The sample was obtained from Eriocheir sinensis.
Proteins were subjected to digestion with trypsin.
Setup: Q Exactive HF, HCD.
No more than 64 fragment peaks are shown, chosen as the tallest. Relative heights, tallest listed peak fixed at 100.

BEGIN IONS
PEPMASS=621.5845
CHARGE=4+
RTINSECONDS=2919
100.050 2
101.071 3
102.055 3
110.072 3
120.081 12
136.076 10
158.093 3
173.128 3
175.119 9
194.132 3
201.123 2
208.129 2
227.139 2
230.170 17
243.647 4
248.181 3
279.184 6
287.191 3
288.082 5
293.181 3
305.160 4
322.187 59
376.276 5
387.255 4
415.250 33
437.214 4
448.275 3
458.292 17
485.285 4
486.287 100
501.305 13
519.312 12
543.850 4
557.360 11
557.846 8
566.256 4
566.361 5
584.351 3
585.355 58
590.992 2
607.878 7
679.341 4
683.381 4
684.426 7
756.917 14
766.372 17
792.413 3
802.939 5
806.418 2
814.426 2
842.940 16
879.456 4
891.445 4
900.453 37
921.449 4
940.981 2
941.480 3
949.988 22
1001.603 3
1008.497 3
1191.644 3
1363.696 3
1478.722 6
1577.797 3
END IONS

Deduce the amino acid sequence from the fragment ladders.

With m/z 621.5845 and charge 4+, the precursor has a neutral mass of 2482.309 Da.

y series, read from the C-terminus, starting from water plus a proton (19.018):
y1 175.119: +156.101 = R
y2 322.187: +147.068 = F
y3 437.214: +115.027 = D
y4 566.256: +129.042 = E
y5 679.341: +113.085 = L/I
y6 766.372: +87.031 = S
y7 879.456: +113.084 = L/I
y8 1008.497: +129.041 = E
The last y ion falls 1474.82 short of MH+, which corresponds to an open gap

The b-ion series, read from the N-terminus, with a start of 1.007 (one proton):
b1 287.191: +286.184 = G with the terminal +229.16
b2 415.250: +128.059 = Q
b3 486.287: +71.037 = A
b4 585.355: +99.068 = V
b5 684.426: +99.071 = V

Given the precursor mass, the b ion at 684.426 and the y ion at 1008.497 break bonds that are 791.40 apart: an open gap

Putting the steps together: (+229.16)-GQAVV(791.40 Da)ELSLEDFR. This is not a full sequence. I and L are not distinguished.

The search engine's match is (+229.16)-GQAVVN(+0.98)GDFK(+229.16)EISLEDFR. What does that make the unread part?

Gap 791.40 -> N(+0.98)GDFK(+229.16) (791.402)
Total: 2482.311 Da calculated, 2482.309 Da from the precursor.

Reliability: almost certain, 99%
Matched peaks: 175.119 -> y1 | 322.187 -> y2 | 437.214 -> y3 | 566.256 -> y4 | 679.341 -> y5 | 766.372 -> y6 | 879.456 -> y7 | 1008.497 -> y8 | 683.381 -> y9++ | 756.917 -> y10++ | 814.426 -> y11++ | 842.940 -> y12++ | 900.453 -> y13++ | 949.988 -> y14++ | 287.191 -> b1 | 415.250 -> b2 | 486.287 -> b3 | 585.355 -> b4 | 684.426 -> b5 | 802.939 -> b11++ | 158.093 -> y1-NH3 | 305.160 -> y2-NH3 | 891.445 -> y13-H2O++ | 940.981 -> y14-H2O++ | 941.480 -> y14-NH3++ | 387.255 -> a2 | 458.292 -> a3 | 557.360 -> a4 | 173.128 -> int(IS-CO) | 201.123 -> int(IS) | 288.082 -> int(N(+0.98)GD) | 101.071 -> imm Q | 102.055 -> imm E | 120.081 -> imm F | 230.170 -> cleaved tag